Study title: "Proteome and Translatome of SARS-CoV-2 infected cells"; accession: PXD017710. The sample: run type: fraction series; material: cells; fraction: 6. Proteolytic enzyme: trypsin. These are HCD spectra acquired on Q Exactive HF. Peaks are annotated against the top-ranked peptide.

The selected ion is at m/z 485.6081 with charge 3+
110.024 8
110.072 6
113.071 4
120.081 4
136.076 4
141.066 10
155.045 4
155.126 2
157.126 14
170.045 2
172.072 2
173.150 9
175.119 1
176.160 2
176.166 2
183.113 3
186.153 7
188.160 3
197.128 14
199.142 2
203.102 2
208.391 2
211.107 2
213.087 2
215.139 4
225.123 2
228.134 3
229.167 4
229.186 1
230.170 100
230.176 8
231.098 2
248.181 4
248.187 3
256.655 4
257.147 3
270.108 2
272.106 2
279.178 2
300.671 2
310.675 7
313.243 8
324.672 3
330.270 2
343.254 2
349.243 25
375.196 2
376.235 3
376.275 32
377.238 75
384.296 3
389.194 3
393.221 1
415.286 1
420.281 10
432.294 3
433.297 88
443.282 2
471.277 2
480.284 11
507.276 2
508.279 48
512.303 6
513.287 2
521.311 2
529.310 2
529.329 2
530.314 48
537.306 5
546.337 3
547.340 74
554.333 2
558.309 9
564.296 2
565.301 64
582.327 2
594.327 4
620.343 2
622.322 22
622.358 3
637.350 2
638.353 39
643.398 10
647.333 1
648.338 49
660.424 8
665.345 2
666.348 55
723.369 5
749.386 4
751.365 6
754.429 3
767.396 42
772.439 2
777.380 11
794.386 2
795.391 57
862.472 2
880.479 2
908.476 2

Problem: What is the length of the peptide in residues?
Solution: 9 residues.

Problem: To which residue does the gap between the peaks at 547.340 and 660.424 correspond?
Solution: The residue mass of leucine or isoleucine (L/I) is 113.084, which matches the gap of 113.084.

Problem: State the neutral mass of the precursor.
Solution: 1453.802 Da, the result of (m/z minus 1.00728) times 3.

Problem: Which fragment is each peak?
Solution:
376.275 → y1
433.297 → y2
547.340 → y3
660.424 → y4
377.238 → b1
508.279 → b2
565.301 → b3
666.348 → b4
795.391 → b5
908.476 → b6
415.286 → y2-H2O
529.329 → y3-H2O
530.314 → y3-NH3
643.398 → y4-NH3
772.439 → y5-NH3
648.338 → b4-H2O
777.380 → b5-H2O
349.243 → a1
480.284 → a2
537.306 → a3
638.353 → a4
767.396 → a5
880.479 → a6
172.072 → internal NG
203.102 → internal TE-CO
213.087 → internal TE-H2O
228.134 → internal LN
231.098 → internal TE
120.081 → immonium F
230.170 → cleaved tag

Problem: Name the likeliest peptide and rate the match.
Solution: [TMT6plex]-FMGTELNGK[TMT6plex]
Confidence: 0.99

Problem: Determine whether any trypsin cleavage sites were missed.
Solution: None present.

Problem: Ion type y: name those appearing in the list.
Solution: y1, y2, y3 and y4.